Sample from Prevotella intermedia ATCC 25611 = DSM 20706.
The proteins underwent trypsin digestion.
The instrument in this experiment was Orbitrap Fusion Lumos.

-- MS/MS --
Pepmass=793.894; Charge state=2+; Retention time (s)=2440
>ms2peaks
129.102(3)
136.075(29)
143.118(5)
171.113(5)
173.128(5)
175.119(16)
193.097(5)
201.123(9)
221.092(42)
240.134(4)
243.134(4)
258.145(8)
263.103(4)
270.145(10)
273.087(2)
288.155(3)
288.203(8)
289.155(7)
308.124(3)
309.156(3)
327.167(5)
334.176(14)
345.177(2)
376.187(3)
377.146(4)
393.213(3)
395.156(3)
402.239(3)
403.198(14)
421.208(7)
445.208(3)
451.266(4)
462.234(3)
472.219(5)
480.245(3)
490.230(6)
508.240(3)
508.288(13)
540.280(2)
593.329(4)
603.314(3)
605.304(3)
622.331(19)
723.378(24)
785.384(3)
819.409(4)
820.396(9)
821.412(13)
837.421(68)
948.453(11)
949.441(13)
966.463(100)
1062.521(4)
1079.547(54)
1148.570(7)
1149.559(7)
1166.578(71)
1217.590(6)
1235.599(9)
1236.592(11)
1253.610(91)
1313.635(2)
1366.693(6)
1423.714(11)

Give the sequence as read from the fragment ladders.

Converting the precursor at m/z 793.894 (2+) to neutral mass gives 1585.773 Da.

y series (read from the C-terminus; start 19.018, water plus a proton):
y1 175.119: +156.101 = R
y2 288.203: +113.084 = L/I
y3 451.266: +163.063 = Y
y4 508.288: +57.022 = G
y5 622.331: +114.043 = N
y6 723.378: +101.047 = T
y7 837.421: +114.043 = N
y8 966.463: +129.042 = E
y9 1079.547: +113.084 = L/I
y10 1166.578: +87.031 = S
y11 1253.610: +87.032 = S
y12 1366.693: +113.083 = L/I
y13 1423.714: +57.021 = G
Final y -> MH+: 163.07 = Y

b-ion series, N-terminus onward, starting at 1.007 (a proton):
b2 221.092: +220.085 = possibly G + Y
b3 334.176: +113.084 = L/I
b4 421.208: +87.032 = S
b5 508.240: +87.032 = S

Sequence matched: YGLSSLENTNGYIR (theoretical mass 1585.774 Da). Caveat: nothing in these steps tells L from I.

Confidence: 99%
Peaks accounted for: 175.12: y1, 288.20: y2, 451.27: y3, 508.29: y4, 622.33: y5, 723.38: y6, 837.42: y7, 966.46: y8, 1079.55: y9, 540.28: y9^2, 1166.58: y10, 1253.61: y11, 1366.69: y12, 1423.71: y13, 221.09: b2, 334.18: b3, 421.21: b4, 508.24: b5, 605.30: y5-NH3, 819.41: y7-H2O, 820.40: y7-NH3, 948.45: y8-H2O, 949.44: y8-NH3, 1062.52: y9-NH3, 1148.57: y10-H2O, 1149.56: y10-NH3, 1235.60: y11-H2O, 1236.59: y11-NH3, 403.20: b4-H2O, 490.23: b5-H2O, 603.31: b6-H2O, 193.10: a2, 393.21: a4, 480.25: a5, 785.38: prec-NH3^2, 143.12: int(GL-CO), 171.11: int(GL), 173.13: int(LS-CO), 201.12: int(LS), 240.13: int(GLS-H2O), 243.13: int(LE), 258.15: int(GLS), 270.15: int(LSS-H2O), 288.16: int(LSS), 345.18: int(GLSS), 136.08: imm. Y